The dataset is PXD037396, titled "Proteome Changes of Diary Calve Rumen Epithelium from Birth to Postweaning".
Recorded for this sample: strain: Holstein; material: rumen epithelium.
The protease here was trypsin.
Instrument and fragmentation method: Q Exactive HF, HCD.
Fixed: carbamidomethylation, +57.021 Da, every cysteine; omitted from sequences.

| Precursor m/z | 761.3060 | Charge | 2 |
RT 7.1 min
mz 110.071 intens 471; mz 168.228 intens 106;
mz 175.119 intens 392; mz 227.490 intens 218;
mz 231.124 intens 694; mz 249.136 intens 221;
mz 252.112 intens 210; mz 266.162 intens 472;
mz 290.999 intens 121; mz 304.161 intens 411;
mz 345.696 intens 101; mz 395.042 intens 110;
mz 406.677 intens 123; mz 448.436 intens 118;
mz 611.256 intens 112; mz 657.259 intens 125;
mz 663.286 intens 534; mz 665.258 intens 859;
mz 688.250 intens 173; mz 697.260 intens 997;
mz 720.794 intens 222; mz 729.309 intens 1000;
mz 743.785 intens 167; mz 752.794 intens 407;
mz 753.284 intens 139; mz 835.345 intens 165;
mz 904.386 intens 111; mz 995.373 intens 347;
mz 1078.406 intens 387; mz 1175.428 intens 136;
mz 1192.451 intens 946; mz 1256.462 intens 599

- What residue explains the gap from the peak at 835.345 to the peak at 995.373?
  Observed 160.028, residue mass 160.031, matched to cysteine (C) with carbamidomethylation.

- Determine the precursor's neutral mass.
  It is 1520.597 Da, since (m/z − 1.00728) × 2 gives that value.

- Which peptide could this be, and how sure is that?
  KHNM(+15.99)CGDTEEER (near certain, 99%)

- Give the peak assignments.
  175.12: y1; 304.16: y2; 835.35: y7; 995.37: y8; 1256.46: y10; 697.26: y11(2+); 266.16: b2; 1078.41: y9-CH4SO; 1192.45: y10-CH4SO; 665.26: y11-CH4SO(2+); 688.25: y11-H2O(2+); 249.14: b2-NH3; 729.31: precursor-CH4SO(2+); 752.79: precursor-NH3(2+); 110.07: Imm-H

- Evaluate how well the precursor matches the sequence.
  Error -0.6 ppm vs. calculated m/z 761.3065.

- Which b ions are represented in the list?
  b2.